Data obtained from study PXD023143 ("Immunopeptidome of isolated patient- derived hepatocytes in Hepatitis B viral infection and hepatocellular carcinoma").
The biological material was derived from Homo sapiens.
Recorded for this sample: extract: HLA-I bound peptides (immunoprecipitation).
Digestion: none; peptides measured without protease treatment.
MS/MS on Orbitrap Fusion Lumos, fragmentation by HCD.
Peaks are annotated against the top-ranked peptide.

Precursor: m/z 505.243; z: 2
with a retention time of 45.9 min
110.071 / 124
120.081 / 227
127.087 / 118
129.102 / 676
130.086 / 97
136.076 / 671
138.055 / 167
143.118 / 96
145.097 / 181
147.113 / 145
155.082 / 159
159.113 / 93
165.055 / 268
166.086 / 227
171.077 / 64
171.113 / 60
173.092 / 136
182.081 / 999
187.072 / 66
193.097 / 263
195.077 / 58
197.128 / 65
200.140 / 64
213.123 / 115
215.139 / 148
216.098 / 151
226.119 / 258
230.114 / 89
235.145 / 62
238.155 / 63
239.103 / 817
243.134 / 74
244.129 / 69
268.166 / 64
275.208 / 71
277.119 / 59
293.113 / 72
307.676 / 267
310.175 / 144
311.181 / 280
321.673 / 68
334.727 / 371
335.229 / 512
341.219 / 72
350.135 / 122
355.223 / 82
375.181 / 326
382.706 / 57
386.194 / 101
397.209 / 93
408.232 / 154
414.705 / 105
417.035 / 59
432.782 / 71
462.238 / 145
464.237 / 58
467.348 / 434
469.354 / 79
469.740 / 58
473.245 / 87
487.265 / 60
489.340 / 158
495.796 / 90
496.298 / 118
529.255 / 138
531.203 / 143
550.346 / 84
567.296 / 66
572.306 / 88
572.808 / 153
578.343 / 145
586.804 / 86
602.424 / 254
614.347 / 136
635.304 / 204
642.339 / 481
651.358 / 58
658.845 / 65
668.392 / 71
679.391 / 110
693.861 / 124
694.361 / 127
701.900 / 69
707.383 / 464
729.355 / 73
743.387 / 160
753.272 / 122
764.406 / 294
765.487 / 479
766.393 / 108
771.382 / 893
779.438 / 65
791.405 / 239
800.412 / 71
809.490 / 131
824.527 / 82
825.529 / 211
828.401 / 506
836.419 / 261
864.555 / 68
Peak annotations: 136.076 = immonium Y; 155.082 = b2-CH4SO; 182.081 = y1; 239.103 = y2; 268.166 = int(PGL); 311.181 = b3-CH4SO; 321.673 = b6^2; 350.135 = y3-H2O; 375.181 = b3; 386.194 = b7^2; 397.209 = int(PGLE); 414.705 = b8^2; 473.245 = prec-CH4SO^2; 529.255 = b5; 578.343 = b6-CH4SO; 614.347 = a6; 635.304 = y6; 642.339 = b6; 707.383 = b7-CH4SO; 743.387 = a7; 764.406 = b8-CH4SO; 771.382 = b7; 791.405 = y7; 800.412 = a8; 828.401 = b8
Best match: AM(ox)RPGLEGY
Estimated confidence: confident, 99%
Alternative assignments: nothing close
Formula: C43H68N12O14S; Theoretical neutral mass: 1008.4699 Da; Bond coverage: 6 of 8; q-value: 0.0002; Protein match: DNA replication licensing factor MCM5 (MCM5, P33992)
Probably co-isolated: GSVYITLKK, 2+, precursor 504.81. Ions: 147.113 = y1; 244.129 = b3; 275.208 = y2; 489.340 = y4; 602.424 = y5; 765.487 = y6; 864.555 = y7